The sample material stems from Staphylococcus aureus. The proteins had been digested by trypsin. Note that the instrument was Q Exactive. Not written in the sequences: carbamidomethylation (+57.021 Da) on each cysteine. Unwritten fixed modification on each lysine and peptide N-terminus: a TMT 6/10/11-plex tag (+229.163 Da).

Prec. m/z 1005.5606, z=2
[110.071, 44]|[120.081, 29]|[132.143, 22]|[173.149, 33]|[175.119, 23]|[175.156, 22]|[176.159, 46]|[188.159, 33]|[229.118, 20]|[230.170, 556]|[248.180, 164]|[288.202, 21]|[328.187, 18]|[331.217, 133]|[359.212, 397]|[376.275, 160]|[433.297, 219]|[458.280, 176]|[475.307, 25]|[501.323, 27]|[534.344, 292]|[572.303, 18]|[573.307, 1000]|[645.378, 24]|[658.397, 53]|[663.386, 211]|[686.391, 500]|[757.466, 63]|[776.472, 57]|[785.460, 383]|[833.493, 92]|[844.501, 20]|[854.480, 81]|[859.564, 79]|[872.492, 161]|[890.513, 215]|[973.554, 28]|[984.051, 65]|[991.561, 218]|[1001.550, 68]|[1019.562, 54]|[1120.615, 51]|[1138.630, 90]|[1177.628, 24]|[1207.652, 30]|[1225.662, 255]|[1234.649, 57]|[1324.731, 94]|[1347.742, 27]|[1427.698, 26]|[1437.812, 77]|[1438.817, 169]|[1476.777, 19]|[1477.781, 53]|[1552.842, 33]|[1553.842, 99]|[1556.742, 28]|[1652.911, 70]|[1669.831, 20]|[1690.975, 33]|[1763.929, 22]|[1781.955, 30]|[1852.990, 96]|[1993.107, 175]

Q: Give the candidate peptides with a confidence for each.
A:
1) EVDLVSFTGGIETGK 99%

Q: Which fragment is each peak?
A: 376.275 -> y1; 433.297 -> y2; 534.344 -> y3; 663.386 -> y4; 776.472 -> y5; 833.493 -> y6; 890.513 -> y7; 991.561 -> y8; 1138.630 -> y9; 1225.662 -> y10; 1324.731 -> y11; 1437.812 -> y12; 1552.842 -> y13; 359.212 -> b1; 458.280 -> b2; 573.307 -> b3; 686.391 -> b4; 785.460 -> b5; 872.492 -> b6; 1019.562 -> b7; 1120.615 -> b8; 1177.628 -> b9; 1234.649 -> b10; 1347.742 -> b11; 1476.777 -> b12; 645.378 -> y4-H2O; 973.554 -> y8-H2O; 1207.652 -> y10-H2O; 854.480 -> b6-H2O; 1001.550 -> b7-H2O; 331.217 -> a1; 658.397 -> a4; 757.466 -> a5; 844.501 -> a6; 229.118 -> int. DL; 328.187 -> int. VDL; 120.081 -> imm F; 230.170 -> tag ion

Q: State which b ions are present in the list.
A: b1, b2, b3, b4, b5, b6, b7, b8, b9, b10, b11 and b12.

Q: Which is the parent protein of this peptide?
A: Betaine-aldehyde dehydrogenase (betB, A0A898CNC5), residues 225 to 239; it is shared, with other genes numbering 5.

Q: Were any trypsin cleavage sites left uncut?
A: Missed cleavages: none.